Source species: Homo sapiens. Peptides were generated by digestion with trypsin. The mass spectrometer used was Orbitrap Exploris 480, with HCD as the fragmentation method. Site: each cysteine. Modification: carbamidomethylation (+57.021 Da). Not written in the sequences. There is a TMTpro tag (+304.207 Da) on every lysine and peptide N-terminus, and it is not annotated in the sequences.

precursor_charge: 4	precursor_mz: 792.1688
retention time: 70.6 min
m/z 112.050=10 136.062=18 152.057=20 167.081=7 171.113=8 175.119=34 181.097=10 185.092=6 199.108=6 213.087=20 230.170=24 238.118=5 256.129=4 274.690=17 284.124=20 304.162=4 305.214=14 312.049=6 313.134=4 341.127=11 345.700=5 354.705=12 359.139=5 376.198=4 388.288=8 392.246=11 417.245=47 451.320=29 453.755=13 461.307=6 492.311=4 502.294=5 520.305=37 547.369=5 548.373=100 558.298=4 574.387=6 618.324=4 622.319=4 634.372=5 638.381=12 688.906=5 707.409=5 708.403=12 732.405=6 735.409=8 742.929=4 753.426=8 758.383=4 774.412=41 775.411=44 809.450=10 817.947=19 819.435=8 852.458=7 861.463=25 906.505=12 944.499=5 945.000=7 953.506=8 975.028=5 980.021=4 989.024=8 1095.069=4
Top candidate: SQPPEKTEESPSAPDAPTCPK
Confidence: almost certain
Next best: none
Formula: C118[13C]21H224N28[15N]6O46S
Precursor error: -0.6 ppm
Matched intensity: 59%
Taxon: Homo sapiens
Measured neutral mass: 3164.646 Da
Order not shown by the fragments: P3-K6, P11-S12, P14-D15
Peak annotations: 167.081 -> int(SP-H2O); 171.113 -> int(PT-CO); 181.097 -> int(PT-H2O); 185.092 -> int(SP); 199.108 -> int(PT); 213.087 -> int(PD); 238.118 -> int(PSA-H2O); 256.129 -> int(PSA); 274.690 -> y(2)++; 284.124 -> int(APD); 305.214 -> cleaved tag; 341.127 -> int(PTC-H2O); 354.705 -> y(3)++; 359.139 -> int(PTC); 392.246 -> b(1); 451.320 -> y(1); 453.755 -> y(5)++; 492.311 -> a(2); 502.294 -> b(2)-H2O; 520.305 -> b(2); 548.373 -> y(2); 622.319 -> y(9)-NH3++; 638.381 -> b(6)++; 688.906 -> b(7)++; 708.403 -> y(3); 753.426 -> b(8)++; 809.450 -> y(4); 817.947 -> b(9)++; 852.458 -> b(10)-H2O++; 861.463 -> b(10)++; 906.505 -> y(5); 944.499 -> b(12)-H2O++; 945.000 -> b(12)-NH3++; 953.506 -> b(12)++; 980.021 -> b(13)-H2O++; 989.024 -> b(13)++; 1095.069 -> b(15)++